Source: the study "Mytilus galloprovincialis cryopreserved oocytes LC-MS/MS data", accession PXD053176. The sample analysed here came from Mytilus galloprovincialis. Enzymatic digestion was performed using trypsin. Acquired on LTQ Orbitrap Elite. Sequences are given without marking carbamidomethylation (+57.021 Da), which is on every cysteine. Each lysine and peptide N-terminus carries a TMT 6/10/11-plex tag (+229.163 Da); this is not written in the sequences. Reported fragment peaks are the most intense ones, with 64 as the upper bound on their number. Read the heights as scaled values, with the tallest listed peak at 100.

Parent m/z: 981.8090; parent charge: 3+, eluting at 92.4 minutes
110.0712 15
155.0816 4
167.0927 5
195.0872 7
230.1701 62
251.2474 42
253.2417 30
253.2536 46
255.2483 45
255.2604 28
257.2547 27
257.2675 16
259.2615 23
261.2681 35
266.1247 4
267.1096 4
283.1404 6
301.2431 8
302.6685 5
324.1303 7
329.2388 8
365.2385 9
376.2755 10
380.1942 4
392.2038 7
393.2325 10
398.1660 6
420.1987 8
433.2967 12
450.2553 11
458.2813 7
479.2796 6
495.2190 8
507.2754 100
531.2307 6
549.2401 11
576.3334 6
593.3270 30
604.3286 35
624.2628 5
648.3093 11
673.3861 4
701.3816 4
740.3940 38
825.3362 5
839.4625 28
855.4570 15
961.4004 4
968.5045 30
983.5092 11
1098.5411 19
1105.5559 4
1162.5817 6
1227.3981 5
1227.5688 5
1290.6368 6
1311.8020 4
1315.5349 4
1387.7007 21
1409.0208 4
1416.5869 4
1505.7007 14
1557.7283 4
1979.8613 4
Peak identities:
507.2754 b3
230.1701 tag ion
740.3940 y4
604.3286 b4
968.5045 y6
593.3270 y3
839.4625 y5
1387.7007 y11
1098.5411 b9
855.4570 b7
110.0712 Imm-H
433.2967 y2
983.5092 b8
450.2553 b2
549.2401 PGAGHE internal
376.2755 y1
393.2325 b1
365.2385 a1
495.2190 PPGQD internal
420.1987 PGAGH internal
195.0872 GH internal
324.1303 GHE internal
283.1404 PGQ internal
479.2796 a3
398.1660 PGQD internal
1290.6368 y10
576.3334 a4
1162.5817 y8
167.0927 GH-CO internal
624.2628 PPGQDE internal
1227.5688 b10
380.1942 PPGQ internal
155.0816 GP internal
267.1096 HE internal
701.3816 b5
673.3861 a5
1105.5559 y7
266.1247 AGH internal
Best hit: YGGPPPGQDESNQPGAGHEVFCGK
Chance of being right: 0.99
Modifications: only the fixed ones | Formula: C122[13C]8H193N33[15N]2O41S | Monoisotopic mass: 2942.4023 Da | Precursor mass error: +1.0 ppm | Explained intensity: 59% | Backbone bonds with an ion: 19 of 23 | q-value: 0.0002 | From protein: Heterogeneous nuclear ribonucleoprotein R (MGAL_10B033442, A0A8B6EPK5) | Location: 140-163 | Organism: Mytilus galloprovincialis